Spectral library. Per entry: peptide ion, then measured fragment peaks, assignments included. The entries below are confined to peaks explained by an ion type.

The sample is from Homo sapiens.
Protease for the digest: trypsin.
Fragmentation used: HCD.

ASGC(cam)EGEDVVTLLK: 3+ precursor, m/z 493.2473
102.0557 25 imm(E)
129.1028 28 y1-H2O
130.0868 22 y1-NH3
131.0820 10 a2
133.0435 11 imm(C(cam))
141.0663 5 b2-H2O
147.1133 44 y1
159.0768 18 b2
183.1136 5 internal VT-H2O
187.0722 17 internal EG
187.1083 28 internal DV-CO
187.1445 13 y3 2+
198.0879 6 b3-H2O
201.1240 25 internal VT
215.1027 9 internal DV
215.1395 19 internal TL
218.0602 10 internal GC(cam)
242.1875 7 y2-H2O
245.0774 5 internal ED
260.1978 49 y2
287.2034 6 y5 2+
290.0807 5 internal C(cam)E
296.1980 28 internal VTL-H2O
302.1016 7 internal GED
305.0929 6 internal SGC(cam)
314.2086 10 internal VTL
328.2253 5 y6-NH3 2+
347.1030 10 internal GC(cam)E
348.1354 6 a4
373.2822 22 y3
376.1303 11 b4
427.2957 5 internal VTLL
431.1421 6 internal EGED
474.3300 75 y4
487.1602 5 b5-H2O
505.1724 14 b5
544.1816 5 b6-H2O
555.3903 6 y5-H2O
562.1915 6 b6
573.3986 100 y5
672.4683 18 y6
673.2288 6 b7-H2O
691.2363 8 b7
787.4952 28 y7
788.2553 10 b8-H2O
806.2650 37 b8
905.3366 6 b9
Confidence: almost certain, 99%